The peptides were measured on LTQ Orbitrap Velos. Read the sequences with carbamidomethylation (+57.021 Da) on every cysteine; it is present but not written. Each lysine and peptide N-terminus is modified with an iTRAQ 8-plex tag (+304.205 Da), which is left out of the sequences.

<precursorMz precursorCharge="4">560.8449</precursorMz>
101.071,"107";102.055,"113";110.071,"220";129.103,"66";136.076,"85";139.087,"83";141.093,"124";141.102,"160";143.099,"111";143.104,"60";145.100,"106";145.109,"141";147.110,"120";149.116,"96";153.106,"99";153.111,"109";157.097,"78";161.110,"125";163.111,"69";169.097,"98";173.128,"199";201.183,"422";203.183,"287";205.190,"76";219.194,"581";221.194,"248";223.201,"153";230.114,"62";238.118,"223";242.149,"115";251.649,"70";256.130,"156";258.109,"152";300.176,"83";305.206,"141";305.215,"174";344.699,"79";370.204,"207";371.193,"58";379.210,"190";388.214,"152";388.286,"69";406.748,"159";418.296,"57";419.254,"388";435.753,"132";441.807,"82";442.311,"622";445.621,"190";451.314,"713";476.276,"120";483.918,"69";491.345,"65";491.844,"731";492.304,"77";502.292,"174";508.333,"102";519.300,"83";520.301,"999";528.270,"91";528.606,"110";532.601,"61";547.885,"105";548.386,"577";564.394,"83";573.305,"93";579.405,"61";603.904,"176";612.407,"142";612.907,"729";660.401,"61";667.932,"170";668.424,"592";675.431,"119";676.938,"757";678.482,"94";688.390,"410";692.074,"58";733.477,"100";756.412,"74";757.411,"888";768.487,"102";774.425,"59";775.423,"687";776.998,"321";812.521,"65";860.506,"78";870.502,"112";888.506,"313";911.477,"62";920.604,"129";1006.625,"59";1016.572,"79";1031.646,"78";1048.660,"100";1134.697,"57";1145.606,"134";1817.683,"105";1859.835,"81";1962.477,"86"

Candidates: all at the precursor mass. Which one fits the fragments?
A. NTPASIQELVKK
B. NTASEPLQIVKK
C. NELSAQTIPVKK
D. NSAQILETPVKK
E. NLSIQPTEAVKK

NTPASIQELVKK, choice A.

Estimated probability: 0.99
Marked peaks:
| m/z | ion |
|---|---|
| 101.071 | imm Q |
| 102.055 | imm E |
| 141.102 | int(PA-CO) |
| 169.097 | int(PA) |
| 230.114 | int(QE-CO) |
| 238.118 | int(PAS-H2O) |
| 242.149 | int(IQ) |
| 256.130 | int(PAS) |
| 258.109 | int(QE) |
| 305.215 | intact tag |
| 371.193 | int(IQE) |
| 419.254 | b1 |
| 442.311 | y2++ |
| 451.314 | y1 |
| 491.844 | y3++ |
| 492.304 | a2 |
| 502.292 | b2-H2O |
| 520.301 | b2 |
| 548.386 | y4++ |
| 603.904 | y5-H2O++ |
| 612.907 | y5++ |
| 660.401 | a4 |
| 667.932 | y6-H2O++ |
| 668.424 | y6-NH3++ |
| 676.938 | y6++ |
| 688.390 | b4 |
| 733.477 | y7++ |
| 757.411 | b5-H2O |
| 768.487 | y8-NH3++ |
| 775.423 | b5 |
| 776.998 | y8++ |
| 860.506 | a6 |
| 870.502 | b6-H2O |
| 888.506 | b6 |
| 1016.572 | b7 |
| 1145.606 | b8 |